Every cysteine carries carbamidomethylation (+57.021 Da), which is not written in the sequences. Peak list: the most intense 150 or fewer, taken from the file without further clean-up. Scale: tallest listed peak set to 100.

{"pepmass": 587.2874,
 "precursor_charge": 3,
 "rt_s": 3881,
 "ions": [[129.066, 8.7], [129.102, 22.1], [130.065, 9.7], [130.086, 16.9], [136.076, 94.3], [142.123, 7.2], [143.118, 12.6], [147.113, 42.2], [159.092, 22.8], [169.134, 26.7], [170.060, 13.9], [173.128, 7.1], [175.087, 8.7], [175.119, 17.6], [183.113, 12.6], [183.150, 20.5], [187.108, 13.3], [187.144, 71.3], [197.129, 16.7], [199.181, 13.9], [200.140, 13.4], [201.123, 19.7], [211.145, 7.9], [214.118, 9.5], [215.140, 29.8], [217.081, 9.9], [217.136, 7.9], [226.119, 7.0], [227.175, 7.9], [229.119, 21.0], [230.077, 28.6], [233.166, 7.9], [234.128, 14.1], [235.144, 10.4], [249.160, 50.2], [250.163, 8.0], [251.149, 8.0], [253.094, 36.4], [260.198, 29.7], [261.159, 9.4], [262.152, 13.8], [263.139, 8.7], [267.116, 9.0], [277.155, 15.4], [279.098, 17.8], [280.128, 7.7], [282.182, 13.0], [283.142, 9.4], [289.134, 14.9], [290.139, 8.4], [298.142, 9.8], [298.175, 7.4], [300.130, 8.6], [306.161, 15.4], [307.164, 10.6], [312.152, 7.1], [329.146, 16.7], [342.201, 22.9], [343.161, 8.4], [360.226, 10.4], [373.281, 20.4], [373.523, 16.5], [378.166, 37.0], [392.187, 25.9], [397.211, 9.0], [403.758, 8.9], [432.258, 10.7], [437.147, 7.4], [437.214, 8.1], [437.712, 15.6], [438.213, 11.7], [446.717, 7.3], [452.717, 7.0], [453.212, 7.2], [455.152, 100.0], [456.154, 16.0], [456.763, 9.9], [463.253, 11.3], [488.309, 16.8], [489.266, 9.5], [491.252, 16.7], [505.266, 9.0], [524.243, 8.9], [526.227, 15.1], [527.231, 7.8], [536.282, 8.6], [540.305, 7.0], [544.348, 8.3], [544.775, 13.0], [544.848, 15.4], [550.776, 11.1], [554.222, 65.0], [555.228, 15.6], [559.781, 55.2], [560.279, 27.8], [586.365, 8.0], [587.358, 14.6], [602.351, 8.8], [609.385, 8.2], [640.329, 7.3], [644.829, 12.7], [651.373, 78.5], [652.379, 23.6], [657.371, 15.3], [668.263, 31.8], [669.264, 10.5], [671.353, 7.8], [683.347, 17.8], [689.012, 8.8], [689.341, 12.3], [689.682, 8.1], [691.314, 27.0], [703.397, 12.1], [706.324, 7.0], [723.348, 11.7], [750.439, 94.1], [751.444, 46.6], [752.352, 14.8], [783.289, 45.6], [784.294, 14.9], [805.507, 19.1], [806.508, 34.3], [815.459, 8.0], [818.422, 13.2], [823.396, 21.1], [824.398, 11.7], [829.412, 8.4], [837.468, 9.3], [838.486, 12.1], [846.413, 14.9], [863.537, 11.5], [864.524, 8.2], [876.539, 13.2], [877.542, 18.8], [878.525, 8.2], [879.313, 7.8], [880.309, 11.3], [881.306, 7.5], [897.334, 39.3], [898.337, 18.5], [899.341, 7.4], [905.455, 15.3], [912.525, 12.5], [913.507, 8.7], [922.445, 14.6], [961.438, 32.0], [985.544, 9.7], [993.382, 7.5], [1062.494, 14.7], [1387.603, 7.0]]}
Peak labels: b4 = 455.152, immonium Y = 136.076, y6 = 750.439, y5 = 651.373, y3++ = 187.144, b5 = 554.222, y6 M+1 = 751.444, b7 = 783.289, y1 = 147.113, b8 = 897.334, internal VYD = 378.166, b2 = 253.094, b6 = 668.263, y2 = 260.198, y5 M+1 = 652.379, internal DLL = 342.201, y1-H2O = 129.102, y3 = 373.281, b8 M+1 = 898.337, y1-NH3 = 130.086, y4 = 488.309, internal DVN = 329.146, internal IVYD = 491.252, b4 M+1 = 456.154, b5 M+1 = 555.228, a5 = 526.227, b7 M+1 = 784.294, b8-NH3 = 880.309, b6 M+1 = 669.264, internal YDLL = 505.266, internal DNI = 343.161, a5 M+1 = 527.231, b9-NH3 = 993.382, b8-NH3 M+1 = 881.306, b8 M+2 = 899.341, b4-H2O = 437.147
Assignment: HDSDVNDNIVYDLLK
Estimated confidence: confident
Mass error: -1.2 ppm
Cleavages seen: 12 of 14
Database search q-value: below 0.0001
Measured neutral mass: 1758.840 Da
Order not fixed by the main ion series: H1-D2, S3-D4

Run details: Enzyme used for proteolysis: trypsin. Peptide fragmentation: HCD.